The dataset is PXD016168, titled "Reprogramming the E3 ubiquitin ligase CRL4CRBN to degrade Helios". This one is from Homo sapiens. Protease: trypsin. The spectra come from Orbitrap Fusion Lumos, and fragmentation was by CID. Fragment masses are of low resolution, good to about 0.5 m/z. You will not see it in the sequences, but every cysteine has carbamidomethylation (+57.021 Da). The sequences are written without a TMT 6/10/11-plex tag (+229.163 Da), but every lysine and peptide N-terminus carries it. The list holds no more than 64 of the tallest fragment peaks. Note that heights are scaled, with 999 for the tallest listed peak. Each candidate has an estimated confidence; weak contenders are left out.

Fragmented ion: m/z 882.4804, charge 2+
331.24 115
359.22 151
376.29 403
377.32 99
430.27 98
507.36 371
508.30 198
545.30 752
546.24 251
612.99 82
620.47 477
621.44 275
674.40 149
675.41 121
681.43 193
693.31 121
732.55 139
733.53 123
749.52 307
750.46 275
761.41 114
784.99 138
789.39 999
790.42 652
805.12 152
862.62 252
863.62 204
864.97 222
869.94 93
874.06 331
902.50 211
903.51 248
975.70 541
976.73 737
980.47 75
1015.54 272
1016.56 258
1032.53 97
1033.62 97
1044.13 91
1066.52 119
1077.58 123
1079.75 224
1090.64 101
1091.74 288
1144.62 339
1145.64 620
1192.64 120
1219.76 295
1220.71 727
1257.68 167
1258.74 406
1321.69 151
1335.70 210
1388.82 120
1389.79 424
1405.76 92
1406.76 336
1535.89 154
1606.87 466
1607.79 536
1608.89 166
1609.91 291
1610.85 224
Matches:
  EADEDLLEIMK (confident)
Chemical formula: C71[13C]8H132N14[15N]2O26S | Share of listed intensity explained: 43% | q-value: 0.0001 | Protein match: 3'-5' RNA nuclease TATDN2 (TATDN2, Q93075) | Protein positions: 633-643
Marked peaks: 331.24 = a1, 359.22 = b1, 376.29 = y1, 377.32 = y1 isotope, 430.27 = b2, 507.36 = y2, 545.30 = b3, 546.24 = b3 isotope, 620.47 = y3, 674.40 = b4, 732.55 = y4-NH3, 749.52 = y4, 761.41 = a5, 789.39 = b5, 790.42 = b5 isotope, 862.62 = y5, 902.50 = b6, 975.70 = y6, 1015.54 = b7, 1090.64 = y7, 1144.62 = b8, 1219.76 = y8, 1257.68 = b9, 1388.82 = b10, 1405.76 = y10